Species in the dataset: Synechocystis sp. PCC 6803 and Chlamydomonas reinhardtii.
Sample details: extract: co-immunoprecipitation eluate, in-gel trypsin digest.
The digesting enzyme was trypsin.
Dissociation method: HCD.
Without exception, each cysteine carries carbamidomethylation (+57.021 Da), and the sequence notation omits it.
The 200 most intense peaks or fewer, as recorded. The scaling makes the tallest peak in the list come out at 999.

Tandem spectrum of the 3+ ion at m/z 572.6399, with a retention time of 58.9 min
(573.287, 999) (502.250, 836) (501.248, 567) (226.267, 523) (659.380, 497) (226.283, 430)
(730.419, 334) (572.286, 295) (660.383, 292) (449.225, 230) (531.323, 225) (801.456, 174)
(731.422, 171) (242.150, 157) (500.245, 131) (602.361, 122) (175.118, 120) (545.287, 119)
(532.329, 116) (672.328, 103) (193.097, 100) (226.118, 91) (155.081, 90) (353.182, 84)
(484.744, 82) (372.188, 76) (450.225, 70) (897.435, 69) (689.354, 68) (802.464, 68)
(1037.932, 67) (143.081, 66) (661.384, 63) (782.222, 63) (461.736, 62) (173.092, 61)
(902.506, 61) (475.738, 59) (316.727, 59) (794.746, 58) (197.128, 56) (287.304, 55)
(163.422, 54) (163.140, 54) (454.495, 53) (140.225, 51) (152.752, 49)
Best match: QLQSSGAAATAAGAATLAR - 0.99
Modified residues: none
Formula: C70H122N24O26
Monoisotopic mass: 1714.8962 Da
Precursor mass error: +1.0 ppm
Bonds covered: 9 of 18
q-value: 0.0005
Protein match: Signal recognition particle subunit SRP72 (CHLRE_03g182500v5, A8JH66)
Matched peaks: y1 175.118; y5 531.323; y6 602.361; y7 659.380; y8 730.419; y9 801.456; y10 902.506; b2 242.150; b7 672.328; b3-NH3 353.182; b10-H2O 897.435; y5 isotope 532.329; y7 isotope 660.383; y7 2nd isotope 661.384; y8 isotope 731.422; y9 isotope 802.464